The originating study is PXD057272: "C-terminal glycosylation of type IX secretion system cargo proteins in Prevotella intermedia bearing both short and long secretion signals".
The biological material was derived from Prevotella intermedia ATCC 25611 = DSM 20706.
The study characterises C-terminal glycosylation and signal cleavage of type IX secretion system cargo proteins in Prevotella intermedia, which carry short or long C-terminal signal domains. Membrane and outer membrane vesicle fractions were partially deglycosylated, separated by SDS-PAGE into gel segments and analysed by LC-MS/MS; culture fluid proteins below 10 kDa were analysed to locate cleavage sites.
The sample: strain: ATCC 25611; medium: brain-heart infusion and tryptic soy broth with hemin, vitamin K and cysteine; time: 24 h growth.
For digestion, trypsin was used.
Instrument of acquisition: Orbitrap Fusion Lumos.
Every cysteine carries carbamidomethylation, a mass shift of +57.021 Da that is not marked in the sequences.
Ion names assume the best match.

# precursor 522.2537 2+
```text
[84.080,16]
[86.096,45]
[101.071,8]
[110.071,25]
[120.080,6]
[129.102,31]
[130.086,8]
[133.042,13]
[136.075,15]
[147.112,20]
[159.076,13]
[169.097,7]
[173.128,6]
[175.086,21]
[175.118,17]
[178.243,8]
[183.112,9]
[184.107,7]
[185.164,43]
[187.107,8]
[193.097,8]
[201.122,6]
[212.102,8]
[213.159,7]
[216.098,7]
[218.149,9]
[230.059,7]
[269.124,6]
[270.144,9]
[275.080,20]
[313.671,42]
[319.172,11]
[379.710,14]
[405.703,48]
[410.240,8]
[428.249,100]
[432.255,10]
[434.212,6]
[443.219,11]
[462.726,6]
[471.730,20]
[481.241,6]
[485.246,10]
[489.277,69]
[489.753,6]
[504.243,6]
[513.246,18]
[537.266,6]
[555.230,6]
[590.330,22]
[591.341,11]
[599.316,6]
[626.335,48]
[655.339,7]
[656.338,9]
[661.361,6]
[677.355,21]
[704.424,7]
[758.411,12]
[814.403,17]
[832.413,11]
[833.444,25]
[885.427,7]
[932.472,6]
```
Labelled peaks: 175.118 (y1) | 319.172 (y3) | 432.255 (y4) | 489.277 (y5) | 626.335 (y6) | 313.671 (y6²⁺) | 885.427 (y8) | 443.219 (y8²⁺) | 471.730 (y9²⁺) | 159.076 (b2) | 216.098 (b3) | 555.230 (b5) | 405.703 (y7-H2O²⁺) | 434.212 (y8-H2O²⁺) | 462.726 (y9-H2O²⁺) | 513.246 (precursor-H2O²⁺) | 86.096 (imm(L/I)) | 110.071 (imm(H))
Call: TGGW[+15.9949]HGLSGR [highly likely]
Molecular formula: C44H66N16O14; Calculated mass: 1042.4944 Da; Mass error: -1.5 ppm; Intensity explained: 40%; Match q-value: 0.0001; Observed mass: 1042.493 Da; Residues the ladder does not order: S8-G9